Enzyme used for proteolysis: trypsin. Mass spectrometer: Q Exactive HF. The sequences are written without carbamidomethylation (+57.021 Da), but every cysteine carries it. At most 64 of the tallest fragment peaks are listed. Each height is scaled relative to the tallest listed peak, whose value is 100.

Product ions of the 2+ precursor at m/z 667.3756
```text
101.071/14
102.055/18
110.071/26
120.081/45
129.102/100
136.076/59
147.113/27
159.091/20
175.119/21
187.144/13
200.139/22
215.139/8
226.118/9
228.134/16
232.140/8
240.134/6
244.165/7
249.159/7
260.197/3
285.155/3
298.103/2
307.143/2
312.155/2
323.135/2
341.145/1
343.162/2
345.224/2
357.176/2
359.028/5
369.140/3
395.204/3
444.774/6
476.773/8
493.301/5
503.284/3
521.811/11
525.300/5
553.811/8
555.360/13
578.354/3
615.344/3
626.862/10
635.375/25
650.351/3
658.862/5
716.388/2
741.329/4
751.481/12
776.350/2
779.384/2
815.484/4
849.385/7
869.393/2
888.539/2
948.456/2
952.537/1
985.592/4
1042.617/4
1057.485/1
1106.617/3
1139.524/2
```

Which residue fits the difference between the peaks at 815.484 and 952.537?
Spacing 137.053 -> histidine (H), residue mass 137.059.

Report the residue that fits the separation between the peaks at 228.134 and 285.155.
The residue mass of glycine (G) is 57.021, which matches the gap of 57.021.

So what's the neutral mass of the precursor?
In daltons, 1332.737, from (m/z − 1.00728) × 2.

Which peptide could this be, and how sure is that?
NLGPHM[+15.9949]LPLIGR
Posterior probability: 0.99

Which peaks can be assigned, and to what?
{"175.12": "y(1)", "232.14": "y(2)", "345.22": "y(3)", "555.36": "y(5)", "815.48": "y(7)", "952.54": "y(8)", "476.77": "y(8)++", "525.30": "y(9)++", "1106.62": "y(10)", "553.81": "y(10)++", "228.13": "b(2)", "285.16": "b(3)", "779.38": "b(7)", "751.48": "y(7)-CH4SO", "888.54": "y(8)-CH4SO", "444.77": "y(8)-CH4SO++", "985.59": "y(9)-CH4SO", "493.30": "y(9)-CH4SO++", "1042.62": "y(10)-CH4SO", "521.81": "y(10)-CH4SO++", "200.14": "a(2)", "635.38": "prec-CH4SO++", "658.86": "prec-NH3++", "110.07": "Imm-H"}

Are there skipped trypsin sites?
None.

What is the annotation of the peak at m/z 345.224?
Assignment for m/z 345.224: y(3), i.e. the last 3 residues (IGR), charge 1+.

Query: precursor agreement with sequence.
Expected m/z 667.3741; deviation +2.3 ppm.

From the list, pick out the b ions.
b2, b3 and b7.